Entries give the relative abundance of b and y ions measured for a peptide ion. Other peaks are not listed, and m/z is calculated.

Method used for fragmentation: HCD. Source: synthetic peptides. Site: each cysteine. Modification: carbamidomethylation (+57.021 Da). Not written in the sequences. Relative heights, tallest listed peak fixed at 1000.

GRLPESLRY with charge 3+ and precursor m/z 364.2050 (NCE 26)
182.081,20 "y1"
212.637,20 "b4++"
214.130,190 "b2"
269.653,30 "y4++"
277.158,30 "b5++"
320.674,10 "b6++"
327.214,1000 "b3"
338.182,110 "y2"
382.701,30 "y6++"
451.266,180 "y3"
455.267,20 "b8++"
538.298,720 "y4"
553.309,130 "b5"
640.341,20 "b6"
667.341,100 "y5"

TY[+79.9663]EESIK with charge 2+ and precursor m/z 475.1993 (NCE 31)
147.113,1000 "y1"
260.197,220 "y2"
345.085,690 "b2"
347.229,360 "y3"
474.127,270 "b3"
476.271,200 "y4"
603.170,150 "b4"
605.314,680 "y5"
690.202,120 "b5"
848.344,590 "y6"

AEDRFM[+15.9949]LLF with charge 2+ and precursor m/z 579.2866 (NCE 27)
166.086,550 "y1"
201.087,70 "b2"
279.170,280 "y2"
383.663,540 "b6++"
392.254,20 "y3"
440.205,750 "b7++"
472.215,30 "b4"
496.747,150 "b8++"
619.283,30 "b5"
766.319,320 "b6"
879.403,1000 "b7"
957.486,40 "y7"
992.487,370 "b8"

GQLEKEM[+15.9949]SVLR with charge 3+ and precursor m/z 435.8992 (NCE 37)
175.119,797 "y1"
186.087,891 "b2"
288.203,719 "y2"
299.171,31 "b3"
387.271,312 "y3"
439.742,484 "y7++"
474.303,1000 "y4"
504.263,94 "y8++"
560.805,62 "y9++"
621.339,328 "y5"
750.381,547 "y6"
878.476,172 "y7"
1007.519,62 "y8"

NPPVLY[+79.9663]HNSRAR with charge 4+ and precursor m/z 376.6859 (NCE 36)
175.119,470 "y1"
212.103,40 "b2"
245.148,100 "y4++"
246.156,190 "y2"
247.469,110 "y6+++"
302.170,330 "y5++"
328.478,50 "y7+++"
366.173,100 "y8+++"
370.699,1000 "y6++"
431.547,40 "y10+++"
489.289,110 "y4"
492.214,540 "y7++"
548.756,930 "y8++"
598.290,510 "y9++"
603.332,130 "y5"
983.421,30 "y7"

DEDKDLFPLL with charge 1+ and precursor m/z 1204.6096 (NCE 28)
245.077,20 "b2"
342.239,100 "y3"
360.104,20 "b3"
488.199,50 "b4"
489.307,90 "y4"
603.226,200 "b5"
716.310,320 "b6"
845.513,20 "y7"
863.378,1000 "b7"
960.431,60 "b8"
1073.515,150 "b9"
1089.583,30 "y9"

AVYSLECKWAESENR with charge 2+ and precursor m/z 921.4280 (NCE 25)
171.113,90 "b2"
175.119,90 "y1"
289.162,230 "y2"
334.176,80 "b3"
421.208,110 "b4"
505.237,360 "y4"
510.249,30 "y8++"
534.292,60 "b5"
590.264,30 "y9++"
634.279,210 "y5"
654.786,70 "y10++"
663.335,150 "b6"
705.316,400 "y6"
711.328,140 "y11++"
754.844,400 "y12++"
823.365,90 "b7"
836.375,1000 "y13++"
885.909,50 "y14++"
891.396,710 "y7"
951.460,130 "b8"
1019.490,210 "y8"
1137.540,180 "b9"
1179.521,420 "y9"
1208.577,60 "b10"
1308.564,400 "y10"
1337.620,140 "b11"
1421.648,120 "y11"
1424.651,30 "b12"
1508.680,180 "y12"
1553.694,60 "b13"
1667.737,30 "b14"
1671.743,80 "y13"

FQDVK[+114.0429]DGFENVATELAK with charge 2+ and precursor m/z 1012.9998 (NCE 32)
147.113,150 "y1"
218.150,230 "y2"
276.134,440 "b2"
331.234,190 "y3"
391.161,1000 "b3"
460.277,190 "y4"
490.230,170 "b4"
561.324,230 "y5"
632.361,460 "y6"
731.430,120 "y7"
732.367,140 "b5"
768.389,160 "y13++"
817.923,60 "y14++"
845.473,220 "y8"
847.394,110 "b6"
904.416,120 "b7"
974.515,190 "y9"
1121.584,120 "y10"
1178.605,510 "y11"
1293.632,630 "y12"
1535.770,290 "y13"
1634.838,50 "y14"
1749.865,80 "y15"

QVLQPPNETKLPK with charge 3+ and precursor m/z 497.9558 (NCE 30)
147.113,80 "y1"
228.134,70 "b2"
244.166,280 "y2"
293.700,20 "y5++"
341.218,80 "b3"
357.250,40 "y3"
463.769,150 "y8++"
469.277,30 "b4"
485.345,10 "y4"
512.295,1000 "y9++"
568.309,80 "b10++"
586.392,40 "y5"
715.435,40 "y6"
829.478,50 "y7"
926.531,100 "y8"
1023.583,100 "y9"

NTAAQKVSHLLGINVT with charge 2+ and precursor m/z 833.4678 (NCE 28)
110.071,20 "imm H"
120.066,10 "y1"
216.098,290 "b2"
219.134,40 "y2"
287.135,160 "b3"
333.177,120 "y3"
358.172,170 "b4"
446.261,20 "y4"
469.246,100 "b9++"
486.231,90 "b5"
503.282,60 "y5"
525.788,130 "b10++"
582.330,120 "b11++"
610.841,420 "b12++"
614.326,40 "b6"
616.366,90 "y6"
667.383,410 "b13++"
713.394,120 "b7"
724.404,1000 "b14++"
725.922,60 "y14++"
729.451,30 "y7"
773.939,840 "b15++"
800.426,70 "b8"
866.509,40 "y8"
937.485,80 "b9"
953.541,50 "y9"
1050.569,180 "b10"
1052.610,60 "y10"
1163.653,350 "b11"
1180.705,70 "y11"
1220.675,90 "b12"
1308.763,40 "y12"
1333.759,200 "b13"
1379.801,50 "y13"
1450.838,30 "y14"

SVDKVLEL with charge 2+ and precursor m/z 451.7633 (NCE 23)
132.102,340 "y1"
187.108,350 "b2"
261.145,50 "y2"
302.135,20 "b3"
321.695,10 "b6++"
374.229,20 "y3"
386.216,60 "b7++"
408.247,30 "y7++"
430.230,30 "b4"
473.297,20 "y4"
529.298,100 "b5"
601.392,40 "y5"
642.382,210 "b6"
716.419,1000 "y6"
771.425,400 "b7"
815.487,20 "y7"

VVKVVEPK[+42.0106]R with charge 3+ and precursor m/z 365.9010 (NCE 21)
175.119,70 "y1"
199.144,120 "b2"
221.642,330 "y3++"
263.192,20 "b5++"
327.239,80 "b3"
327.713,90 "b6++"
345.224,50 "y2"
426.307,90 "b4"
442.277,1000 "y3"
449.279,830 "y7++"
498.814,670 "y8++"
525.376,90 "b5"
571.320,150 "y4"
654.419,40 "b6"
670.388,190 "y5"
769.457,230 "y6"